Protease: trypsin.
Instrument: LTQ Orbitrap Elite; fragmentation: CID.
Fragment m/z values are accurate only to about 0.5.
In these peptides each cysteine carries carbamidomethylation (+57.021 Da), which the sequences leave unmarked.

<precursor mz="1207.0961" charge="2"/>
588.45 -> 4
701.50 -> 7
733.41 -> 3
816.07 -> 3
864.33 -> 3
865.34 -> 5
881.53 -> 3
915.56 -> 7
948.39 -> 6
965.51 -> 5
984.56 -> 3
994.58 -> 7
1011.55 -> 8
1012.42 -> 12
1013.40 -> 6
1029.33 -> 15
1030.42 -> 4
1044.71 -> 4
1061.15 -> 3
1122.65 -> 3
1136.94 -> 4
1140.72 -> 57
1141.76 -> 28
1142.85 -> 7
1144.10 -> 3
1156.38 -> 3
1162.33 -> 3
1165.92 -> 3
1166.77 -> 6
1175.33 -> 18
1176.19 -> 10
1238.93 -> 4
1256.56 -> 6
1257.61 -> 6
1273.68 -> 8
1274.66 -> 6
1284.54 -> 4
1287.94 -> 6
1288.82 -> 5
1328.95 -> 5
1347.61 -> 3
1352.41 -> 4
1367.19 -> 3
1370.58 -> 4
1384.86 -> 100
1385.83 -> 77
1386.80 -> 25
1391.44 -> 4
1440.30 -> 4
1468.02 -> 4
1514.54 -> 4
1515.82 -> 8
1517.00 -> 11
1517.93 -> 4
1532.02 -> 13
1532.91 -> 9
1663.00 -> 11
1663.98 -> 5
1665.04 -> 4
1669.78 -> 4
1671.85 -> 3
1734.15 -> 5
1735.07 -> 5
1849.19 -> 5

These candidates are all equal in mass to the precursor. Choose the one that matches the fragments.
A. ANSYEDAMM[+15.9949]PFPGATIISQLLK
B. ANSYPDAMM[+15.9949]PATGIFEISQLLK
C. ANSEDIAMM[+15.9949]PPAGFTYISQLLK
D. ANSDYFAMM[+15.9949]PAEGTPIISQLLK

Candidate A, ANSYEDAMM[+15.9949]PFPGATIISQLLK. Matches among the b and y ions: 13 for A, 3 for B, 4 for C and 6 for D.

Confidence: high, 95%
Explained peaks: y5 (588.45) | y6 (701.50) | y8 (915.56) | y11 (1140.72) | y12 (1287.94) | y13 (1384.86) | y14 (1532.02) | y15 (1663.00) | y16 (1734.15) | y17 (1849.19) | b9 (1029.33) | b11 (1273.68) | b12 (1370.58) | y11-H2O (1122.65) | b7-H2O (733.41) | b8-H2O (864.33) | b8-NH3 (865.34) | b9-H2O (1011.55) | b9-NH3 (1012.42) | b11-NH3 (1256.56) | b9-NH3 M+1 (1013.40) | b9 M+1 (1030.42) | y11 M+1 (1141.76) | b11 M+1 (1274.66) | y12 M+1 (1288.82) | y13 M+1 (1385.83) | y14 M+1 (1532.91) | y15 M+1 (1663.98) | y16 M+1 (1735.07)